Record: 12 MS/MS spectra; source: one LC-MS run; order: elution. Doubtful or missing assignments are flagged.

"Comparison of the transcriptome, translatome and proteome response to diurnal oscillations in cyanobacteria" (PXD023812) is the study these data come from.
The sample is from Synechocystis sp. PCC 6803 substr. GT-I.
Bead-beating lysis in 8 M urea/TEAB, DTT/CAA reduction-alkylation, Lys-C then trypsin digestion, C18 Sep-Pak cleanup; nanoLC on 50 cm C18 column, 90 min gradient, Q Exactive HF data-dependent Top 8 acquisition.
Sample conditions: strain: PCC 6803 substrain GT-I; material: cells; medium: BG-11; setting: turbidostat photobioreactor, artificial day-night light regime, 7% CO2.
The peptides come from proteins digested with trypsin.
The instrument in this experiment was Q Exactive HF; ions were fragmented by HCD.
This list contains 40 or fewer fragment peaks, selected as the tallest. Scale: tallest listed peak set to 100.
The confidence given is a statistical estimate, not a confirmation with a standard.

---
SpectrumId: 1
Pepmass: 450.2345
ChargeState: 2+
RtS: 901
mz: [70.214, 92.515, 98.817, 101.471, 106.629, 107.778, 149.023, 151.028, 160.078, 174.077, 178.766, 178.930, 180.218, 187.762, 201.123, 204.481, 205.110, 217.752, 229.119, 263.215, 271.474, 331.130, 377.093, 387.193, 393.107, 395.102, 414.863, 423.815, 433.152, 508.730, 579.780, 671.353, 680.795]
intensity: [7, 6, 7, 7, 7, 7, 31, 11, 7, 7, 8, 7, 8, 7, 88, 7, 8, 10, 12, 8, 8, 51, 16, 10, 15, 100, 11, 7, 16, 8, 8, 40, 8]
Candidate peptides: {"DIGYYLR": "possible, 60%"}
Assigned peaks: y5 671.353; b2 229.119; a2 201.123

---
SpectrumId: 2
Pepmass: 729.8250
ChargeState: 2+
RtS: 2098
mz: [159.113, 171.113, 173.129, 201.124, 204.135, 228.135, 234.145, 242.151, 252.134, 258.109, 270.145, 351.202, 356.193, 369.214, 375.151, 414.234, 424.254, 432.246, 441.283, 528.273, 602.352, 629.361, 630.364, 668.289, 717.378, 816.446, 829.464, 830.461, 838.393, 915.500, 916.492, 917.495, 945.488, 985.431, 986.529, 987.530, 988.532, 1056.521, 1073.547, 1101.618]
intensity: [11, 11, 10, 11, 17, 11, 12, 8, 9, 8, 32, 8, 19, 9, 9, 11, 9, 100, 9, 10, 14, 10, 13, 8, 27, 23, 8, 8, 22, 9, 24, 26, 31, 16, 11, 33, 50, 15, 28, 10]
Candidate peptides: {"STGEVM[Oxidation]GIDSDFGK": "probable, 90%"}
Assigned peaks: y2 204.135; y3 351.202; y6 668.289; y8 838.393; y9 985.431; b4 375.151
Probably co-isolated: LSSVQEVDGIPTSK, charge 2, m/z 730.39; its peaks: b2 201.124; y2 234.145; y4 432.246; y6 602.352; y7 717.378; y8 816.446; y9 945.488; y10 1073.547

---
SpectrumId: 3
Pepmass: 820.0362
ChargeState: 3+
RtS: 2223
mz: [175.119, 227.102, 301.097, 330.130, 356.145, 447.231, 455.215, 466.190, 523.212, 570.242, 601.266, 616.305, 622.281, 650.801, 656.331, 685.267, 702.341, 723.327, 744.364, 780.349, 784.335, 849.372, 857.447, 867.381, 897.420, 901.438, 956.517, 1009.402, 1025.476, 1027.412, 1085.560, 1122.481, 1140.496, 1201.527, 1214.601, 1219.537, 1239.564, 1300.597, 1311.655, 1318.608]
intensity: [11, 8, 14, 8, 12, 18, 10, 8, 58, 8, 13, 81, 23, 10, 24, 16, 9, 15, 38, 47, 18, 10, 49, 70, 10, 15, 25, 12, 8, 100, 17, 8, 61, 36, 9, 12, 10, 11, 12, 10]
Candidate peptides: {"LGSTNTQAQC[Carbamidomethyl]GTVLC[Carbamidomethyl]SGTVGC[Carbamidomethyl]MR": "confident, 99%"}
Assigned peaks: y1 175.119; y3 466.190; y4 523.212; y5 622.281; y6 723.327; y7 780.349; y8 867.381; y9 1027.412; y10 1140.496; y11 1239.564; b7 702.341; b9 901.438; b12 1219.537; b13 1318.608; y8-18 849.372; y9-18 1009.402; y10-18 1122.481; b12-18 1201.527; b13-18 1300.597
Probably co-isolated: VDDPEEVLQPNETR, charge 2, m/z 820.89; its peaks: b3 330.130; y5 616.305; b6 685.267; y6 744.364; b7 784.335; y7 857.447; b8 897.420; y8 956.517; b9 1025.476; y9 1085.560; y10 1214.601; y11 1311.655

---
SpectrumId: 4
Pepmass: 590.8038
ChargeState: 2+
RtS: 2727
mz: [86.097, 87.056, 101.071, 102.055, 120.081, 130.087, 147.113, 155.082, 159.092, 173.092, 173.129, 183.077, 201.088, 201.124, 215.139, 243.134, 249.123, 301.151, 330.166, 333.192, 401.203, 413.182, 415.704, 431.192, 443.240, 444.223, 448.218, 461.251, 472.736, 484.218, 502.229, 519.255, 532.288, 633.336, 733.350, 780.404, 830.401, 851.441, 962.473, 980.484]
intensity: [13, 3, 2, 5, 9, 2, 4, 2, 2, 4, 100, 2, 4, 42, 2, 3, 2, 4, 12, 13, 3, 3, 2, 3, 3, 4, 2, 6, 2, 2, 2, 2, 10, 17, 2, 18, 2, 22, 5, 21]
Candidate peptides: {"SLEAFTAQWK": "confident, 99%"}
Assigned peaks: y1 147.113; y2 333.192; y3 461.251; y4 532.288; y5 633.336; y6 780.404; y7 851.441; y8 980.484; b2 201.124; b3 330.166; b4 401.203; y1-17 130.087; y3-18 443.240; y3-17 444.223; y8-18 962.473; b8-18 830.401; a2 173.129; internal TA-18 155.082; internal TA 173.092; internal EA-18 183.077; internal EA 201.088; internal LE-28 215.139; internal LE 243.134; internal FT 249.123; internal TAQ 301.151; internal FTAQ 448.218; imm. L/I 86.097; imm. Q 101.071; imm. E 102.055; imm. F 120.081; imm. W 159.092

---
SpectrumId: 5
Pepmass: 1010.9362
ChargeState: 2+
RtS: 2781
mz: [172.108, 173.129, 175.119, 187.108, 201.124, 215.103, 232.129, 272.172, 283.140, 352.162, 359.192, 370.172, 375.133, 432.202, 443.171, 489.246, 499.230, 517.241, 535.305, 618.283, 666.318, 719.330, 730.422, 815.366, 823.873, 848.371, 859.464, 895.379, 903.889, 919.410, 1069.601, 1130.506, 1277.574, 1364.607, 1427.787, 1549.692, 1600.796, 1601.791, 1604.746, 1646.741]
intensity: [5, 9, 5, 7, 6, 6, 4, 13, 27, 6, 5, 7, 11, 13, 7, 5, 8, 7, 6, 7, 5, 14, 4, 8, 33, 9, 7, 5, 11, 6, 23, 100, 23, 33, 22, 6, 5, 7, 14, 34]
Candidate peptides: {"DVC[Carbamidomethyl]PGQSFPNAETWC[Carbamidomethyl]PR": "confident, 99%"}
Assigned peaks: y1 175.119; y2 272.172; y3 432.202; y4 618.283; y5 719.330; y6 848.371; y7 919.410; y9 1130.506; y10 1277.574; y11 1364.607; y13 1549.692; y14 1646.741; y14^2 823.873; y15^2 903.889; b2 215.103; b3 375.133; y14-17^2 815.366; y15-17^2 895.379; a2 187.108; internal PGQ 283.140; internal PGQS 370.172; internal C[Carbamidomethyl]PGQ 443.171; internal PGQSF 517.241

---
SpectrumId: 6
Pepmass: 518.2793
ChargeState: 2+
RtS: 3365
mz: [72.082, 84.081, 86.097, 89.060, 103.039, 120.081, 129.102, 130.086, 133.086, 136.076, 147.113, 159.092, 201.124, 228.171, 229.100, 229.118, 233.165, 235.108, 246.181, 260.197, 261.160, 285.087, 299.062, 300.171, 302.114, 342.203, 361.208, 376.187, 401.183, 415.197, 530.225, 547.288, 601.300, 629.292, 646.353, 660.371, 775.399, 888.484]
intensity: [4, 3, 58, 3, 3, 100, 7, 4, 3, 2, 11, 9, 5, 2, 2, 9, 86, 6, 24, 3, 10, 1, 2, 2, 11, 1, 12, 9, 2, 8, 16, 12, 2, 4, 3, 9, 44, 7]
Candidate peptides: {"FIDLWDVK": "confident, 99%"}
Assigned peaks: y1 147.113; y2 246.181; y3 361.208; y4 547.288; y5 660.371; y6 775.399; y7 888.484; b2 261.160; b3 376.187; y1-18 129.102; y1-17 130.086; y2-18 228.171; a2 233.165; internal ID-28 201.124; internal ID 229.118; internal LW 300.171; internal WD 302.114; internal IDL 342.203; internal WDV 401.183; internal DLW 415.197; internal DLWD 530.225; imm. V 72.082; imm. K-17 84.081; imm. L/I 86.097; imm. F 120.081; imm. W 159.092

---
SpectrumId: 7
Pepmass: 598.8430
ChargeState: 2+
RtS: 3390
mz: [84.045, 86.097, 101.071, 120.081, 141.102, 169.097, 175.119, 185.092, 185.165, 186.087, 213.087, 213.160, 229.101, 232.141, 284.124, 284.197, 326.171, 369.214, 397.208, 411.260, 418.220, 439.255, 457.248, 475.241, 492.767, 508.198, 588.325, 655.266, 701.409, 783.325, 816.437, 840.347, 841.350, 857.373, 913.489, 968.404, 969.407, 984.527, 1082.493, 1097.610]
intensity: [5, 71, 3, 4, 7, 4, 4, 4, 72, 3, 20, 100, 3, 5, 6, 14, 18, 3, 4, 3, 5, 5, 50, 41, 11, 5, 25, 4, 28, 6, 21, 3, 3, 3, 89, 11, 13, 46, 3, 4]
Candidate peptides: {"VLAPDLLGWGR": "confident, 99%"}
Assigned peaks: y1 175.119; y2 232.141; y3 418.220; y4 475.241; y5 588.325; y6 701.409; y7 816.437; y8 913.489; y8^2 457.248; y9 984.527; y9^2 492.767; y10 1097.610; b2 213.160; b3 284.197; a2 185.165; internal AP-28 141.102; internal AP 169.097; internal PD-28 185.092; internal PD 213.087; internal APD 284.124; internal PDL 326.171; internal LAPD 397.208; internal PDLL 439.255; imm. L/I 86.097

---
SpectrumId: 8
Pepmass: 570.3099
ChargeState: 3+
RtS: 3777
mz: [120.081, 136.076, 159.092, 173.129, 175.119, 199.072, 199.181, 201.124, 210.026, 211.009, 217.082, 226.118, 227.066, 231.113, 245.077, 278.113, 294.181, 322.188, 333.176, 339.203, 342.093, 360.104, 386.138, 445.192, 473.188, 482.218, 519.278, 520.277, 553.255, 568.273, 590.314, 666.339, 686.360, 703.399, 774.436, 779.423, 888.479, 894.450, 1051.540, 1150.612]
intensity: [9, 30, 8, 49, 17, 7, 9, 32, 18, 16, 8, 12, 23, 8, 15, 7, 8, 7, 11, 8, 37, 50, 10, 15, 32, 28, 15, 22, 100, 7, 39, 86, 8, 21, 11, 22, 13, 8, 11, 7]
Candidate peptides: {"SLASSIVYNALASVGEK": "confident, 99%"}
Assigned peaks: y3 333.176; y5 519.278; y6 590.314; y7 703.399; y8 774.436; y9 888.479; y10 1051.540; y11 1150.612; b2 201.124; a2 173.129; imm. Y 136.076

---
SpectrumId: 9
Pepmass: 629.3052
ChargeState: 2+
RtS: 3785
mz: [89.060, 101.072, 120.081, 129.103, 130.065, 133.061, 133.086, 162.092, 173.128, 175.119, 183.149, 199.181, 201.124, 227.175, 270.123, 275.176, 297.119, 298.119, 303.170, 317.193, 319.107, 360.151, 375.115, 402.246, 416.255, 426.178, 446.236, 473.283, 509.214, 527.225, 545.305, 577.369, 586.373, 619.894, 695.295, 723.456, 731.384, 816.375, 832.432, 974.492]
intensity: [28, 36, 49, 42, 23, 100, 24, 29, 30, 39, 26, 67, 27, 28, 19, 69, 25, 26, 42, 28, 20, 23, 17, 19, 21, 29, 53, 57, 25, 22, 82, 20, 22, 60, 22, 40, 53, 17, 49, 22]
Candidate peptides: {"[Gln->pyro-Glu]-QWQTWVEAAR": "confident, 99%"}
Assigned peaks: y1 175.119; y3 317.193; y4 446.236; y5 545.305; y6 731.384; y7 832.432; b2 298.119; b3 426.178; b4 527.225; b4-18 509.214; b5-18 695.295; a2 270.123; imm. Q 101.072

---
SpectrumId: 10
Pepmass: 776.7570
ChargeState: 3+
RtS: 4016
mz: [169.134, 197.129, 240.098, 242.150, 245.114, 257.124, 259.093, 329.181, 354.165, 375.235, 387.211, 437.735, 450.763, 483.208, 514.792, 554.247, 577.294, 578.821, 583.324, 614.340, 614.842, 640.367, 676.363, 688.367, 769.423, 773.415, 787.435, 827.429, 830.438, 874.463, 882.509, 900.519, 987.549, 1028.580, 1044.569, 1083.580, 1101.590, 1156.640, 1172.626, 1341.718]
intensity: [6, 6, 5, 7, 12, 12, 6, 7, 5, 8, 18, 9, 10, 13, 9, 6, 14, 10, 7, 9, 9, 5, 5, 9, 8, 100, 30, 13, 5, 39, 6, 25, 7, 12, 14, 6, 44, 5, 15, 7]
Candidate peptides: {"FPTLTQVIQQAGGLTPVSDISR": "confident, 98%"}
Assigned peaks: y3 375.235; y5 577.294; y6 676.363; y7 773.415; y7^2 387.211; y8 874.463; y8^2 437.735; y9 987.549; y10 1044.569; y11 1101.590; y12 1172.626; b6 688.367; b7 787.435; b8 900.519; b9 1028.580; b10 1156.640; b13 1341.718; y11-18 1083.580; b7-18 769.423; b8-18 882.509; internal PV-28 169.134; internal PV 197.129; internal IQ 242.150; internal QQ 257.124; internal TQV 329.181; internal PTLTQV 640.367

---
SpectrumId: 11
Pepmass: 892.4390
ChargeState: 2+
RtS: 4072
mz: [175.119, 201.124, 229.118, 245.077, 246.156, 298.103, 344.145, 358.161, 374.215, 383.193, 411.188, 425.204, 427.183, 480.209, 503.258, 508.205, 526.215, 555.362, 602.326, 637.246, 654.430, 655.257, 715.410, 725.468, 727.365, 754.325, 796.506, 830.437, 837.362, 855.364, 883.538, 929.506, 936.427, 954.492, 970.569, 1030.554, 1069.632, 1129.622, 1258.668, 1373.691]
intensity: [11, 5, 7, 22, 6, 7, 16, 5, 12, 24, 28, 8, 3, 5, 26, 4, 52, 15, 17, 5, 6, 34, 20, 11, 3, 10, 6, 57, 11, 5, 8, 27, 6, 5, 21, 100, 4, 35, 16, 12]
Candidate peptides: {"[Gln->pyro-Glu]-QADLDEVTVDLVEQAR": "confident, 99%"}
Assigned peaks: y1 175.119; y2 246.156; y3 374.215; y4 503.258; y5 602.326; y6 715.410; y7 830.437; y8 929.506; y9 1030.554; y10 1129.622; y11 1258.668; y12 1373.691; b3 298.103; b4 411.188; b5 526.215; b6 655.257; b7 754.325; b5-18 508.205; b6-18 637.246; b8-18 837.362; b9-18 936.427; a4 383.193; internal VT 201.124; internal DL 229.118; internal DE 245.077; internal DLD 344.145; internal LDE 358.161

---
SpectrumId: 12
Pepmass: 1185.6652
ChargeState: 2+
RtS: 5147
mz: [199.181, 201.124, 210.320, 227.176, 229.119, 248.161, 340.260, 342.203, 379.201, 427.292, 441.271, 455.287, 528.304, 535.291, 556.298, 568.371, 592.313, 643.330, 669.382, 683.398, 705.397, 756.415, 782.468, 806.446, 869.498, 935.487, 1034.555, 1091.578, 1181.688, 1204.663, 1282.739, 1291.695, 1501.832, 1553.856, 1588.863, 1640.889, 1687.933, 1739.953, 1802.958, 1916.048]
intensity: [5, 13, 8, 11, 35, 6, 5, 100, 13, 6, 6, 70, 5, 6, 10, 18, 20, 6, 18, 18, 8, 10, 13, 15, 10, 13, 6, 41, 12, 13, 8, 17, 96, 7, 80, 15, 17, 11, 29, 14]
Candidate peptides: {"DILLLDVSPLSLGVETLGGVMTK": "confident, 99%"}
Assigned peaks: y2 248.161; y3 379.201; y5 535.291; y6 592.313; y7 705.397; y8 806.446; y9 935.487; y10 1034.555; y11 1091.578; y12 1204.663; y13 1291.695; y15 1501.832; y16 1588.863; y17 1687.933; y18 1802.958; y19 1916.048; b2 229.119; b3 342.203; b4 455.287; b5 568.371; b6 683.398; b7 782.468; b8 869.498; a2 201.124; a4 427.292; internal IL-28 199.181; internal IL 227.176; internal ILL 340.260; internal LLDV 441.271
Probably co-isolated: LVTYGVVSGDVTPIEEIGLVGVR, charge 2, m/z 1186.66; its peaks: y11 1181.688; y12 1282.739; y15 1553.856; y16 1640.889; y17 1739.953